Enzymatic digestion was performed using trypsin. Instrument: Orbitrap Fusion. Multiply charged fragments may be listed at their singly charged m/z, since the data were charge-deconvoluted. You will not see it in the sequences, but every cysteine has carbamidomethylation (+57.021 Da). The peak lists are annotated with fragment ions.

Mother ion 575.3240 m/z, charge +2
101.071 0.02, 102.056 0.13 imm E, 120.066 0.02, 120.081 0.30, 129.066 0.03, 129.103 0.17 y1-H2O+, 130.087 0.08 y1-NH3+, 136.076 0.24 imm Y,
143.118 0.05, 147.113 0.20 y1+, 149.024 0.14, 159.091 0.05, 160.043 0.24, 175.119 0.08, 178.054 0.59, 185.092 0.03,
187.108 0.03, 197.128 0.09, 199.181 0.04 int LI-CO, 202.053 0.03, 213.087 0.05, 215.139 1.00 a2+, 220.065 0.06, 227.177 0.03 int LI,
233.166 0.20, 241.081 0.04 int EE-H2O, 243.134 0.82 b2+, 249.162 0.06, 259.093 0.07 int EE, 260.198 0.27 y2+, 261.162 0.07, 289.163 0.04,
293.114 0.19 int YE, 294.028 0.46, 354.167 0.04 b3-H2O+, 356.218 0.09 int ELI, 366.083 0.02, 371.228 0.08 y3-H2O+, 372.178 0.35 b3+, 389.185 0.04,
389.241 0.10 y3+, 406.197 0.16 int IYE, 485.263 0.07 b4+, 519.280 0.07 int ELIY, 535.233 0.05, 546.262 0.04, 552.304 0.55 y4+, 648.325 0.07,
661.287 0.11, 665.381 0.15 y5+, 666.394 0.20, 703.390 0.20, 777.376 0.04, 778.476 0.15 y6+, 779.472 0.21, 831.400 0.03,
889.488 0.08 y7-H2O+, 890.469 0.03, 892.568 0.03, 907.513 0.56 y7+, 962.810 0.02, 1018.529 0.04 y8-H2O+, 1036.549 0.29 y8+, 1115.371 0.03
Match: IEELIYELK
How sure: near certain
Monoisotopic mass: 1148.6329 Da
Error: +0.5 ppm
Matched intensity: 62%
Bond coverage: 8 of 8
Order not shown by the fragments: none